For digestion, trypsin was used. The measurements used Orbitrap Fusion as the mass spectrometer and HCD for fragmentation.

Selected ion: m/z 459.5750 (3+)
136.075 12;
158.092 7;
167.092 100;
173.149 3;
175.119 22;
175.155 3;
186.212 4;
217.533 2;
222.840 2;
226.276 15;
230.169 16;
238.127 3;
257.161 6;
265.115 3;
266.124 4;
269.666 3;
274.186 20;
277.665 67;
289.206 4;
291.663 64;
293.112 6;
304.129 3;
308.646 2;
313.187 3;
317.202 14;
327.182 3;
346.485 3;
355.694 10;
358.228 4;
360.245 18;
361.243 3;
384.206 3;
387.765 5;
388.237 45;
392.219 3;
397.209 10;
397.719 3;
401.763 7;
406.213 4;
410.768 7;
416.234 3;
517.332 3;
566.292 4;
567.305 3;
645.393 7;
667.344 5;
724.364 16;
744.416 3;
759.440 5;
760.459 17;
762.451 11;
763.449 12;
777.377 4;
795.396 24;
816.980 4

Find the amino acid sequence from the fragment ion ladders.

In neutral form, the 3+ precursor at m/z 459.5750 has a mass of 1375.703 Da.

For the y series, read from the C-terminus and start from water plus a proton (19.018):
y1 175.119: +156.101 = R
y2 274.186: +99.067 = V
y4 566.292: +292.106 = tentatively E + Y, order unknown
y5 667.344: +101.052 = T
y6 724.364: +57.020 = G
y7 795.396: +71.032 = A
How far from the last y ion to MH+? 581.31 = a gap (residues unknown)

b series, read from the N-terminus, starting from a proton (1.007):
b1 317.202: +316.195 = S with the terminal +229.16
b2 388.237: +71.035 = A

The complement of y 795.396 lies 194.08 from b 388.237: H(+57.02)

Combined: (+229.16)-SAH(+57.02)AGT{292.106}VR. These steps give only the mass of each gap.

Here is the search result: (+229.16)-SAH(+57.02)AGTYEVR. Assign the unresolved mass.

292.106: YE, 292.106 by calculation
The peptide's calculated mass is 1375.705 Da.

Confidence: good, 90%
Annotation: 136.08 = Imm-Y | 158.09 = y1-NH3 | 175.12 = y1 | 230.17 = intact tag | 238.13 = internal AH(+57.02)-CO | 257.16 = y2-NH3 | 266.12 = internal AH(+57.02) | 274.19 = y2 | 289.21 = a1 | 291.66 = b3^2 | 293.11 = internal YE | 317.20 = b1 | 327.18 = b4^2 | 355.69 = b5^2 | 360.25 = a2 | 388.24 = b2 | 397.21 = b6-H2O^2 | 406.21 = b6^2 | 566.29 = y4 | 667.34 = y5 | 724.36 = y6 | 777.38 = y7-H2O | 795.40 = y7